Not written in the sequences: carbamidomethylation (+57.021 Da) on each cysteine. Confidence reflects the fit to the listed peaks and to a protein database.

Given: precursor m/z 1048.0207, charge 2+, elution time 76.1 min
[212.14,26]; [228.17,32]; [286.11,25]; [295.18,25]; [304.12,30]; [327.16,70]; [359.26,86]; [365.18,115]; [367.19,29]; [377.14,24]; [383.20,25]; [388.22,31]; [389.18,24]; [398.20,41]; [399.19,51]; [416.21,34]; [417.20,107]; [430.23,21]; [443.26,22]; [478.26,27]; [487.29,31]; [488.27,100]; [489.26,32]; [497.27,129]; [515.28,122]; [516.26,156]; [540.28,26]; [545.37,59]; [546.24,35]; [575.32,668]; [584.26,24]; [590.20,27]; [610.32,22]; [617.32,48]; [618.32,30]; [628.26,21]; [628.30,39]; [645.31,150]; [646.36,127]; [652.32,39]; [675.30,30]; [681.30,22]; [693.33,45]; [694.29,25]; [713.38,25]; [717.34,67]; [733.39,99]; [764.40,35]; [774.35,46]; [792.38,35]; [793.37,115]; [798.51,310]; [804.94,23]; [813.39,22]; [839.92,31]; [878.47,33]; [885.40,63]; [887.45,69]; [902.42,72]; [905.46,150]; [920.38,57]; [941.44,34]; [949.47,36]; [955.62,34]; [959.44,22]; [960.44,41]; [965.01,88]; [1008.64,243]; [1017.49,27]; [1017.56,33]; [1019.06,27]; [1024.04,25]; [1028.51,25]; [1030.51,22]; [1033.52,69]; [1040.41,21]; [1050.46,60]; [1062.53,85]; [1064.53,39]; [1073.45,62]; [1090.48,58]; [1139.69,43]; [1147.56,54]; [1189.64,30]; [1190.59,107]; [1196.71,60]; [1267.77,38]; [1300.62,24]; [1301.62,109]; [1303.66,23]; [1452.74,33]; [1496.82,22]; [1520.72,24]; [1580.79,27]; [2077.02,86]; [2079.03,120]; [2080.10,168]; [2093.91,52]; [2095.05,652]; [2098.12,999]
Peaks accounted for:
286.11 b3-H2O
304.12 b3
365.18 y3
399.19 b4-H2O
417.20 b4
478.26 y4
488.27 a5
516.26 b5
575.32 y5
645.31 b6
646.36 y6
717.34 y13-NH3++
733.39 y7
792.38 b7
839.92 y15++
887.45 b8-H2O
905.46 b8
1033.52 b9
1062.53 y10
1147.56 b10
1190.59 y11
1303.66 y12
1520.72 b14
Ranked matches:
1. SSELVEFLQNNTSAPLSMK: 0.99
PTMs: none
Molecular formula: C90H147N23O32S
Calculated mass: 2094.0303 Da
Precursor error: -1.7 ppm
Matched intensity: 30%
Backbone bonds with an ion: 13 of 18
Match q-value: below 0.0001
Species: Flavobacterium johnsoniae
Precursor neutral mass: 2094.027 Da
Order taken from the database: S1-E3, N11-T12, S17-K19

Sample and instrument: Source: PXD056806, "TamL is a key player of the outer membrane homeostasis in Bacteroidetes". The sample was obtained from Flavobacterium johnsoniae. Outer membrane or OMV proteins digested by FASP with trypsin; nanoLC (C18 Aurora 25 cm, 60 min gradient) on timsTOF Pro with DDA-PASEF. The sample: medium: CYE medium. Enzymatic digestion was performed using trypsin. MS/MS acquired on timsTOF Pro.